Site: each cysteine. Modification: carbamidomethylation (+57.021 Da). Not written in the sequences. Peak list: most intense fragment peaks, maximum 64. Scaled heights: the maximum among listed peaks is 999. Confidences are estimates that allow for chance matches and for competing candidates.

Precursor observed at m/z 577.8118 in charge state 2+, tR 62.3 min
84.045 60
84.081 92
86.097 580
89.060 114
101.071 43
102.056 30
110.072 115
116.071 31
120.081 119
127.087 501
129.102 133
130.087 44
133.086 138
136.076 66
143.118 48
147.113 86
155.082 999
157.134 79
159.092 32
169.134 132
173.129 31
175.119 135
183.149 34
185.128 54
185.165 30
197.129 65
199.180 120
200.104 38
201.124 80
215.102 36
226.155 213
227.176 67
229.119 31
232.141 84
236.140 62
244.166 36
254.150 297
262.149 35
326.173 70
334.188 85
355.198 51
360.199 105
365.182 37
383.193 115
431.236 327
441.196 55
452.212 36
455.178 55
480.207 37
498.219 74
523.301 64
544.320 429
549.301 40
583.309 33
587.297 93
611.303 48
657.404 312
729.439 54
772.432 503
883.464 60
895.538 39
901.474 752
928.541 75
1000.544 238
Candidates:
1. GPVEDILAQGR: 0.99
Mods: none
Theoretical neutral mass: 1153.6091 Da
Share of listed intensity explained: 80%
Bonds covered: 10 of 10
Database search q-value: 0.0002
From protein: Guanylate kinase (gmk, A0ABX6EJW6)
Residues: 92-102
Measured neutral mass: 1153.609 Da
Order not shown by the fragments: none
Identified fragments: E-H2O immonium (84.045); L/I immonium (86.097); Q immonium (101.071); E immonium (102.056); a2 (127.087); b2 (155.082); internal LA-CO (157.134); internal PV-CO (169.134); y1 (175.119); internal LA (185.128); internal PV (197.129); internal IL-CO (199.180); internal AQ (200.104); internal VE-CO (201.124); a3 (226.155); internal IL (227.176); internal VE (229.119); y2 (232.141); b3-H2O (236.140); b3 (254.150); internal PVE (326.173); a4 (355.198); y3 (360.199); b4-H2O (365.182); b4 (383.193); y4 (431.236); internal PVED (441.196); b5-H2O (480.207); b5 (498.219); y5 (544.320); y10++ (549.301); a6 (583.309); b6 (611.303); y6 (657.404); y7 (772.432); y8-H2O (883.464); y8 (901.474); y9 (1000.544)

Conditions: Source organism: Methylocystis hydrogenophila. Proteolytic enzyme: trypsin. Run on Q Exactive.